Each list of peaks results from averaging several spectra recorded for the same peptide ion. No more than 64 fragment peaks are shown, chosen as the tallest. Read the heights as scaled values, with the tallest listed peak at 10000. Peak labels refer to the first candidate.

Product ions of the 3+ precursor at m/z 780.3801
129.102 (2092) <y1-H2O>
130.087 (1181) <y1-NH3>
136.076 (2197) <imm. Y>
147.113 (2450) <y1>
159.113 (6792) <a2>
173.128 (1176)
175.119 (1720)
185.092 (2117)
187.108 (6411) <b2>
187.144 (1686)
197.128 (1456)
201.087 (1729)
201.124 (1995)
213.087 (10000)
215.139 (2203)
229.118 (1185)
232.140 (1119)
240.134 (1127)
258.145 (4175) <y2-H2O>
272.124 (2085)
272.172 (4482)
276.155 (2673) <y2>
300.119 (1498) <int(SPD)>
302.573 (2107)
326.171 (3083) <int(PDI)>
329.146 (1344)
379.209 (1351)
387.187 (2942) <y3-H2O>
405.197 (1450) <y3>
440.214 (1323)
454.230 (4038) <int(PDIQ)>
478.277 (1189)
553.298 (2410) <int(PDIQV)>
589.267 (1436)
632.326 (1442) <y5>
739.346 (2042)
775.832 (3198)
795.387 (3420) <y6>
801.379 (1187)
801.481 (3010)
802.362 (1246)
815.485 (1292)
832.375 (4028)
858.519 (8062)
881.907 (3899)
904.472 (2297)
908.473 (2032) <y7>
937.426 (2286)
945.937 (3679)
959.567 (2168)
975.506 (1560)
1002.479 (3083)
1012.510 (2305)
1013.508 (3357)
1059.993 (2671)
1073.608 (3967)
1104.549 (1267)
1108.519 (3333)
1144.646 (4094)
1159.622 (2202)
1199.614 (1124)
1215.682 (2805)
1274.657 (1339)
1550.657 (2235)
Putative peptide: VSPDIQVIGTCGNM(+15.99)LYNIEEK
Conf.: fairly high
Other candidates: none found
Chemical formula: C100H163N25O35S2
Monoisotopic mass: 2338.1185 Da
Intensity explained: 30%
Bonds covered: 7 of 20
Residues the ladder does not order: V1-S2, P3-M14, N17-I18

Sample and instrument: Biological source: Escherichia coli. Which fragmentation method? HCD.